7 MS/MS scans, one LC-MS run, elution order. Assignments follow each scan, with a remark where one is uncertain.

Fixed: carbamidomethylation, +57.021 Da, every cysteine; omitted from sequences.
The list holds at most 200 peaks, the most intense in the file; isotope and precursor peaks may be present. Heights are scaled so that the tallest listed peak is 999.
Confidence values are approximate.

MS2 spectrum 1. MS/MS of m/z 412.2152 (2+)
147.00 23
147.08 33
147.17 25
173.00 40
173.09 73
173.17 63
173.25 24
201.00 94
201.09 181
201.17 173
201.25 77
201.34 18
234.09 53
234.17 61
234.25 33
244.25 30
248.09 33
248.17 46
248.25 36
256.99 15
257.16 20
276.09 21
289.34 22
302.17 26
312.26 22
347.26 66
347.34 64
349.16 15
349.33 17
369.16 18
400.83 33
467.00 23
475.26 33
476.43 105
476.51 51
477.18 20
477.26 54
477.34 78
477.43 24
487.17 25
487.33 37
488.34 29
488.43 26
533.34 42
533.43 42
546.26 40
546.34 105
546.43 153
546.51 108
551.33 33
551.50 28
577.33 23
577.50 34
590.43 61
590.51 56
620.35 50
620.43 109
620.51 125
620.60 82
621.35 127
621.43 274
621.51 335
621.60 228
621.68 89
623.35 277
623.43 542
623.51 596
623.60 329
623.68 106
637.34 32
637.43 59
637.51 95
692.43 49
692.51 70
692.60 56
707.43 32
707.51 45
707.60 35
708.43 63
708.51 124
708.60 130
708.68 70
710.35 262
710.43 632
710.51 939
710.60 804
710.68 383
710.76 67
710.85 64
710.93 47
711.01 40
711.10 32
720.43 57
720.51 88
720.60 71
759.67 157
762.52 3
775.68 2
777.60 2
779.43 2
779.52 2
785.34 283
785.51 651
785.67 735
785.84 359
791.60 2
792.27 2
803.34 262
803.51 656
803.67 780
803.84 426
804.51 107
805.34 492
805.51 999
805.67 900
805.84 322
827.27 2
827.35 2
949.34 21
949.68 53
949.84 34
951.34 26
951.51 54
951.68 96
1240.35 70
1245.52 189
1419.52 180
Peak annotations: y1 147.17; a2 173.17; b2 201.09; y2 234.17; y3 347.26; y4 476.43; b5 590.43; y5 623.51; y6-H2O 692.51; y6 710.51
Candidate: ISM[Oxidation]EISK
Est. probability: 0.85
Mass error: +0.2 ppm
Explained intensity: 12%
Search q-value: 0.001
Order taken from the database: none

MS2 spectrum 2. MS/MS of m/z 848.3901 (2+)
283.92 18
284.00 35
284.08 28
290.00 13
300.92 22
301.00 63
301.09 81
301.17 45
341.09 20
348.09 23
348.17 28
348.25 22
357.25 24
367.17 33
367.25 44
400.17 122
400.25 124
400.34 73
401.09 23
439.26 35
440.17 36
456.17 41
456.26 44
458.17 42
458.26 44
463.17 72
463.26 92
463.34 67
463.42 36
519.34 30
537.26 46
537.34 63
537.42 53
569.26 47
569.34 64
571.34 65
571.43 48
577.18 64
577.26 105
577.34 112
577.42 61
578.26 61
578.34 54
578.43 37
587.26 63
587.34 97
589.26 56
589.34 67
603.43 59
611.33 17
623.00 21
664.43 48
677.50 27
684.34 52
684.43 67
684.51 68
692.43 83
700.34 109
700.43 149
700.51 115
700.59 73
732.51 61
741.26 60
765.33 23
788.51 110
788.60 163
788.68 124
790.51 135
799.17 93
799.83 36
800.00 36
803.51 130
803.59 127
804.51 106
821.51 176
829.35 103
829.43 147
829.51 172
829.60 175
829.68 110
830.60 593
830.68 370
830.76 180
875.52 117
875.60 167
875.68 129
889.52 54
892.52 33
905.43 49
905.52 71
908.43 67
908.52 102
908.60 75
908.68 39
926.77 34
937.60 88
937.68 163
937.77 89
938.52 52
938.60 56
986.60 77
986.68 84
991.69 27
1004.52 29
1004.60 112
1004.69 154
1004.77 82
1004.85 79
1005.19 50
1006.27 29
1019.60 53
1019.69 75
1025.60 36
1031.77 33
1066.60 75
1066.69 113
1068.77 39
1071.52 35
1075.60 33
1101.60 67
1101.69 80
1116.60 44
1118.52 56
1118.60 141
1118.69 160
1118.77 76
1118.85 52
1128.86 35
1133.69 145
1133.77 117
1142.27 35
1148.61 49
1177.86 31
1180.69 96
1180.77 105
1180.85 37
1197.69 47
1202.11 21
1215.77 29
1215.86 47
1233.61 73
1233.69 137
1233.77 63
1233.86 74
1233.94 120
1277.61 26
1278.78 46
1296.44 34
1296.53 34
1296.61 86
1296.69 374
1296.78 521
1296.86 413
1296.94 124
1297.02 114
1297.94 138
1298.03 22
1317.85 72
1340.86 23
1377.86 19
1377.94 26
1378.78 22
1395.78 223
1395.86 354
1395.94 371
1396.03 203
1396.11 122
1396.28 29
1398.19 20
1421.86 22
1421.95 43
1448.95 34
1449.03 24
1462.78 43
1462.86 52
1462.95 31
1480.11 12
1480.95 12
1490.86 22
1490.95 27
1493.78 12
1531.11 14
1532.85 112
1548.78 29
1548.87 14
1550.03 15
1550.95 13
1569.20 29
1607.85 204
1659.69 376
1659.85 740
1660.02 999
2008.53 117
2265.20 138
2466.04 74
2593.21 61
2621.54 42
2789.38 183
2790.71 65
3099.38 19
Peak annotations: b2 301.17; b3 400.25; y4 463.26; y5 578.43; a5 664.43; b5 692.43; y7 788.60; b6-H2O 803.51; b6 821.51; y8 875.60; b7 908.52; y9-H2O 986.68; y9 1004.69; y10-NH3 1116.60; b9 1118.69; y10 1133.69; b10-H2O 1215.77; b10 1233.69; y11-H2O 1278.78; y11 1296.78; y12-H2O 1377.86; y12 1395.94; b12 1448.95; y13 1532.85
Candidate: YHVYEESPLDSQTK
Est. probability: 0.90
Mass error: -7.7 ppm
Explained intensity: 17%
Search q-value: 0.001
Order taken from the database: P8-L9, S11-Q12, T13-K14

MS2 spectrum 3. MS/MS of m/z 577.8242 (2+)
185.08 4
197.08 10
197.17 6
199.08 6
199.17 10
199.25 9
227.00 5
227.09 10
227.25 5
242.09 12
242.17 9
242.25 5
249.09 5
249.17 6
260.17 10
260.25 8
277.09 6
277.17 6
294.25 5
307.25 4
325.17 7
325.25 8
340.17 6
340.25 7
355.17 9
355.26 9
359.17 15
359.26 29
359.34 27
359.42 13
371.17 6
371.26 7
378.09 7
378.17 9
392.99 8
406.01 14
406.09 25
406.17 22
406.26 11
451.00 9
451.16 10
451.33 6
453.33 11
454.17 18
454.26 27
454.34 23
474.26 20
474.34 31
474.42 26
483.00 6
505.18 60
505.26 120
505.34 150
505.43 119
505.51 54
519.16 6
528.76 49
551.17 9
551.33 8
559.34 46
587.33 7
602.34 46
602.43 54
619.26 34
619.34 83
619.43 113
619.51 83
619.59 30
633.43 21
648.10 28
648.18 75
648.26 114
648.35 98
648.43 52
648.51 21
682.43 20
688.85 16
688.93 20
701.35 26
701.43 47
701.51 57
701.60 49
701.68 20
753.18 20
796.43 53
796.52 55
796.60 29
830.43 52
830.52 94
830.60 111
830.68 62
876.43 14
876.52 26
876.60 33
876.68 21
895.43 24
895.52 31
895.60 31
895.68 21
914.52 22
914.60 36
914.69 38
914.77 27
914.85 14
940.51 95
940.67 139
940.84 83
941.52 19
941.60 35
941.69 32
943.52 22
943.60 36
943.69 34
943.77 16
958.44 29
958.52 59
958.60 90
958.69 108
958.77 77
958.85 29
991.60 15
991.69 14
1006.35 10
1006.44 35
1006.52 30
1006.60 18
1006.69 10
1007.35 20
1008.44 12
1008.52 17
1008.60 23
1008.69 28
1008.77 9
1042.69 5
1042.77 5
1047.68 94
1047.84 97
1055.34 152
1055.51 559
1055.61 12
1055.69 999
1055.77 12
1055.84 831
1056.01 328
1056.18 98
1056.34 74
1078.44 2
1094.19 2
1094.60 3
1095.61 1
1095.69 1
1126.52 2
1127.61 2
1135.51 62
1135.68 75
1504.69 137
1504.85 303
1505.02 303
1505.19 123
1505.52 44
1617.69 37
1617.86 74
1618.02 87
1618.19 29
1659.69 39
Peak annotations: y3 359.26; b4 454.26; y4 474.34; y5 602.43; y6 701.51; b7 796.52; y7 830.60; b8 895.60; y8-H2O 940.67; y8 958.69; b9 1008.69; y9 1055.69
Candidate: VPQEVQDVLK
Est. probability: 0.90
Mass error: -0.4 ppm
Explained intensity: 19%
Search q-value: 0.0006
Order taken from the database: none

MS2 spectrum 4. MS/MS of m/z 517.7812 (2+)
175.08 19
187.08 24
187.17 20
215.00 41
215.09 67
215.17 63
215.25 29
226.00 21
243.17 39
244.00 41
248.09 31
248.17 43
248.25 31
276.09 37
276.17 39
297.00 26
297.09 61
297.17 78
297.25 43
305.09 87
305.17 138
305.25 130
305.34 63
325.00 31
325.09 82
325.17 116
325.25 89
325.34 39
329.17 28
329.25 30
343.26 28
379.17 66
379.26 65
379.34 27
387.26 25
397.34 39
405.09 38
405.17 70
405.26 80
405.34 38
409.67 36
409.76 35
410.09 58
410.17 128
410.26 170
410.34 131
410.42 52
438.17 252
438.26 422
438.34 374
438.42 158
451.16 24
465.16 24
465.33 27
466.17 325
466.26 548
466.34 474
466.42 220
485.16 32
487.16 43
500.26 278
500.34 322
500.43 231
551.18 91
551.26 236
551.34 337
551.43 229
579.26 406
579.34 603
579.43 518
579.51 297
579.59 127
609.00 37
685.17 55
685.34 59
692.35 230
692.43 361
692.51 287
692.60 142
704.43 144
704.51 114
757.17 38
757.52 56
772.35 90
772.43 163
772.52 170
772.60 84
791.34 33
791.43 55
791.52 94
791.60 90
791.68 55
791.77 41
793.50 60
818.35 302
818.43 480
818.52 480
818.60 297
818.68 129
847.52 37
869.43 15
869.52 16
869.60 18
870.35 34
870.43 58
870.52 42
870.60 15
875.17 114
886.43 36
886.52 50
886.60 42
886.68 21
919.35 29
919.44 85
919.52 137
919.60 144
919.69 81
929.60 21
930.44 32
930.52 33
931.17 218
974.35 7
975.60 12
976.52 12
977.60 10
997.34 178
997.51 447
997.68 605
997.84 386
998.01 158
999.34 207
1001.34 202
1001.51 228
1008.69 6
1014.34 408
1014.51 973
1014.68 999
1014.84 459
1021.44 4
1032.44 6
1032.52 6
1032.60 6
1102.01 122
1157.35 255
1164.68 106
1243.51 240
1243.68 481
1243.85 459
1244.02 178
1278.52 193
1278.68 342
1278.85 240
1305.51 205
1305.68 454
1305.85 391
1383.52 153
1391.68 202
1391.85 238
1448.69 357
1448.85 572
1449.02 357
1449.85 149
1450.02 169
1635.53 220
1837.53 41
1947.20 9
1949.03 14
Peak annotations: b2 244.00; y2 248.17; b3-H2O 325.17; b3 343.26; y3 379.17; b4-H2O 438.26; y4 466.26; b5-H2O 551.34; y5 579.34; y6 692.43; y7 791.52; b8-H2O 870.43
Candidate: ENVILSMTK
Est. probability: 0.90
Mass error: +0.1 ppm
Explained intensity: 10%
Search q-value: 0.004
Order taken from the database: E1-N2, T8-K9

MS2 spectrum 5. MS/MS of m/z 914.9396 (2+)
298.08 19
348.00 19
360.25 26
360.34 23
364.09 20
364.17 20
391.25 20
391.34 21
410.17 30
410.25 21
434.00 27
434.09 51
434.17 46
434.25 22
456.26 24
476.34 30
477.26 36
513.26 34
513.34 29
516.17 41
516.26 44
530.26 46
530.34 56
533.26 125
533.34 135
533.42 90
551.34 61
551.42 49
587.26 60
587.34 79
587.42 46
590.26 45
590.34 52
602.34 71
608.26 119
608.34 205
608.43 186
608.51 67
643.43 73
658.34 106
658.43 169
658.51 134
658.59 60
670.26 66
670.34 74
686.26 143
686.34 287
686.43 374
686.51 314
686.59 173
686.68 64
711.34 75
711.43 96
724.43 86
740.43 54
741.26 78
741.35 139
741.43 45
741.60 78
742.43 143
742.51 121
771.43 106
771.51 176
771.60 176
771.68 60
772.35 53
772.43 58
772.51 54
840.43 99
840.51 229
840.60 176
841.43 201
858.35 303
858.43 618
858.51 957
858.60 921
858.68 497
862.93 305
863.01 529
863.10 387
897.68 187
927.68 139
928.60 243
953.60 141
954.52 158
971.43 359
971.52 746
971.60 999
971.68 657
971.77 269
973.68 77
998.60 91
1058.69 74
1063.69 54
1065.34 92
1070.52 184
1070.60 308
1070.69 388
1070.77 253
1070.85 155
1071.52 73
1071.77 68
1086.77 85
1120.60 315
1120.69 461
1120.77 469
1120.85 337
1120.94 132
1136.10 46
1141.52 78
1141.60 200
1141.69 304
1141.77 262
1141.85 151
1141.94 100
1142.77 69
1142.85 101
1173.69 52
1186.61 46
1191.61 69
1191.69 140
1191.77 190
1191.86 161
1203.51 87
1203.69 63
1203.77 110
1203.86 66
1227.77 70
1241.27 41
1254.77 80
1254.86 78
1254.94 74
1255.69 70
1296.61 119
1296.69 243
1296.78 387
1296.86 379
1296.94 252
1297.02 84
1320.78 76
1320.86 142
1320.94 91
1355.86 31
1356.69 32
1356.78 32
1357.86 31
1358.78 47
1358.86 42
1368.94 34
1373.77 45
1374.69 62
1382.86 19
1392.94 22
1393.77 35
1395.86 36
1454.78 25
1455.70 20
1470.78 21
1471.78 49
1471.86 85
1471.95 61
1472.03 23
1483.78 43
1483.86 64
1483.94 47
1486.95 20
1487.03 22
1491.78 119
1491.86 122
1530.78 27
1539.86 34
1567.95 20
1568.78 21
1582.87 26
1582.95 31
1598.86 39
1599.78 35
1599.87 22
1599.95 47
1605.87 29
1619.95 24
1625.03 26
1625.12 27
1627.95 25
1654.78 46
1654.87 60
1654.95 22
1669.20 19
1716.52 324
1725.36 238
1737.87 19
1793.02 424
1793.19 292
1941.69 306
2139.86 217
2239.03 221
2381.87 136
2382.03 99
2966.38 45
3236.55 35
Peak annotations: y4-H2O 533.34; y4 551.34; y5-H2O 590.34; y5 608.34; b6-H2O 670.34; b7-H2O 741.35; b7-NH3 742.43; y6 771.60; b8-H2O or y7-H2O 840.43; y7 858.60; b9-H2O or y8-H2O 953.60; b9-NH3 or y8-NH3 954.52; y8 971.60; b10 1058.69; y9 1070.69; y10 1141.69; b11-H2O 1203.77; y11 1254.77; b13-H2O 1374.69; y13 1483.86; b14 1491.86; y14 1598.86; y14 M+1 1599.78; b15 1654.87
Candidate: TEDNN[Deamidated]LAVISYGNVYR
Est. probability: 0.55
Other candidates: TEDN[Deamidated]NLAVISYGNVYR, probability 0.30
Same sequence; the site is what is uncertain.

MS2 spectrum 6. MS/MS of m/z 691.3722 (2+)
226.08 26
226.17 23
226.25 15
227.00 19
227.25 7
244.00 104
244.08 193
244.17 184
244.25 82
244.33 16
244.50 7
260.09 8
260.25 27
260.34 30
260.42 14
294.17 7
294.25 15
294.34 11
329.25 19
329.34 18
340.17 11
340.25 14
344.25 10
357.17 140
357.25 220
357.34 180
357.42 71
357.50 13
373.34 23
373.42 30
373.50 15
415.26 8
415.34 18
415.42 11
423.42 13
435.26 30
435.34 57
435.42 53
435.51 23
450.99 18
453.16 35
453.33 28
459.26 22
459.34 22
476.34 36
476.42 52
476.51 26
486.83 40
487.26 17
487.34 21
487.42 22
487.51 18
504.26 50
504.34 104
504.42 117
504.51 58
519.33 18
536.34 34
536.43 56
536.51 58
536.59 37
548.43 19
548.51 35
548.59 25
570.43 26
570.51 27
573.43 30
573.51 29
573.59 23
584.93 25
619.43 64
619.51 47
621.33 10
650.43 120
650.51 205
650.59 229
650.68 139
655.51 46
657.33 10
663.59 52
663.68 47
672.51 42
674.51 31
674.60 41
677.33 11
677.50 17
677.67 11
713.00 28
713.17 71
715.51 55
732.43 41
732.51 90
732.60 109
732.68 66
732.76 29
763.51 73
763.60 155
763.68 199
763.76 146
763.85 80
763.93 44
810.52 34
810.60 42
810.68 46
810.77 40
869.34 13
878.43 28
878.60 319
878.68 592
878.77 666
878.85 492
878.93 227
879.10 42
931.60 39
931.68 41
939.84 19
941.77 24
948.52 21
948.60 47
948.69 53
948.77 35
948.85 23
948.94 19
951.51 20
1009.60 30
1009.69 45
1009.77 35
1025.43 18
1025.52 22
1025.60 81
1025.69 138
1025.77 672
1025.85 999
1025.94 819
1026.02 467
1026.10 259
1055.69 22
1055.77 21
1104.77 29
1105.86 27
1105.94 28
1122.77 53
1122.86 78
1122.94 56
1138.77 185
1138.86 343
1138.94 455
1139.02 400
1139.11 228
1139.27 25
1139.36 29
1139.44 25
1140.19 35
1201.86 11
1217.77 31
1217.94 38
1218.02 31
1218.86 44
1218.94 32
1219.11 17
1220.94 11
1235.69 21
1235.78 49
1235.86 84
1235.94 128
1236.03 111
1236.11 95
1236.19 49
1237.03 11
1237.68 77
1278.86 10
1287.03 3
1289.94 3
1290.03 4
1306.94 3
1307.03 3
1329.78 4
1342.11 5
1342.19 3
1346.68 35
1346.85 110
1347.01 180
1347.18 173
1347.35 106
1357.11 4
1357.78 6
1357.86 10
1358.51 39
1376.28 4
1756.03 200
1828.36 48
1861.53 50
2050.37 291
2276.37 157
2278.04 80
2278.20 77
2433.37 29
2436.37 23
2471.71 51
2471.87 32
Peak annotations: b2-H2O 226.17; b2 244.08; y2 260.34; b3 357.25; y3 373.42; a4 476.42; b4-NH3 487.42; b4 504.42; y4 536.51; b5 619.43; y5 650.59; b6-NH3 715.51; b6 732.60; y6 763.68; y7 878.77; b8 1009.69; y8 1025.85; b9-H2O 1104.77; b9 1122.86; y9 1138.94; b10-H2O 1217.94; b10-NH3 1218.86; b10 1235.94
Candidate: DQLFDINYLIK
Est. probability: 0.90
Mass error: +0.7 ppm
Explained intensity: 24%
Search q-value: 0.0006
Order taken from the database: D1-Q2

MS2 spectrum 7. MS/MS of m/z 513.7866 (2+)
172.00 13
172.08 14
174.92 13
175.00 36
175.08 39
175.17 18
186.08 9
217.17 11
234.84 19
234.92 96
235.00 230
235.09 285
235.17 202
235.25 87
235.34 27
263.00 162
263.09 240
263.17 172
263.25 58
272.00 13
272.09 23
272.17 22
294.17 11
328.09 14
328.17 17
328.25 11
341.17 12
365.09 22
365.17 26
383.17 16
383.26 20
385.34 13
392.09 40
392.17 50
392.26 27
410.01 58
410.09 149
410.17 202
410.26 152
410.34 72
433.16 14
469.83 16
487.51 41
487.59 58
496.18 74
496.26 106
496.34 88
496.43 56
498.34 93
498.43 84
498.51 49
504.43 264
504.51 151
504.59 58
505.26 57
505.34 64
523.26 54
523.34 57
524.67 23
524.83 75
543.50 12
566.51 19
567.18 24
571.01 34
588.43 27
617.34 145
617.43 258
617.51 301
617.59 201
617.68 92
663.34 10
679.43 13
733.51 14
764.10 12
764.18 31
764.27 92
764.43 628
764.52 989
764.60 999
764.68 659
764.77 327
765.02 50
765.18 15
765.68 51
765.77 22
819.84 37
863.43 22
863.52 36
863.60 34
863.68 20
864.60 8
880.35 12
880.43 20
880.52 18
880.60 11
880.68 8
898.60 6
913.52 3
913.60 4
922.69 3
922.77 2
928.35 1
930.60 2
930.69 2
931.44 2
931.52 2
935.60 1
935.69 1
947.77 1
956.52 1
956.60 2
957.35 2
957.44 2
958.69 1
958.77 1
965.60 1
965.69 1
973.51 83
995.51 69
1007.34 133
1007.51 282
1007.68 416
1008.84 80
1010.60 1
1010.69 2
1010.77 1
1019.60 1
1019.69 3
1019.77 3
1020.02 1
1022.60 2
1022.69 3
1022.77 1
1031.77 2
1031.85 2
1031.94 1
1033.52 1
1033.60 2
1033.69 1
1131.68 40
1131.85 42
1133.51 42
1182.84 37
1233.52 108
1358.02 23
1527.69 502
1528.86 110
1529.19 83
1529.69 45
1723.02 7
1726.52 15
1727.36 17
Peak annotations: a2 235.09; b2 263.09; b3-H2O 392.17; b3 410.17; y4 504.43; b4 523.34; y5 617.51; y6 764.60
Candidate: DFFIPIFK
Est. probability: 0.70

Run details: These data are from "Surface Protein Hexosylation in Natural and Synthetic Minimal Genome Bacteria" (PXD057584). The study's record names Mycoplasmoides genitalium G37 and Mycoplasma mycoides subsp. capri str. GM12. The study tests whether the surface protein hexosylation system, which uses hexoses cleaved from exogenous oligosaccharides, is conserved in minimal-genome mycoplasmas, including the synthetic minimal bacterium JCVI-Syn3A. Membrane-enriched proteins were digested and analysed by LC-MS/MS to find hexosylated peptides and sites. Sample details: strain: JCVI-Syn3A; material: membrane-enriched cell fraction; genotype: synthetic minimal genome; medium: SP4 medium with 3 mg/mL maltose; time: stationary phase; extract: trypsin/Lys-C digest, C18 cleanup. The protease here was trypsin. Spectrometer: LTQ Orbitrap Velos Pro. Fragment tolerance: 0.5 m/z.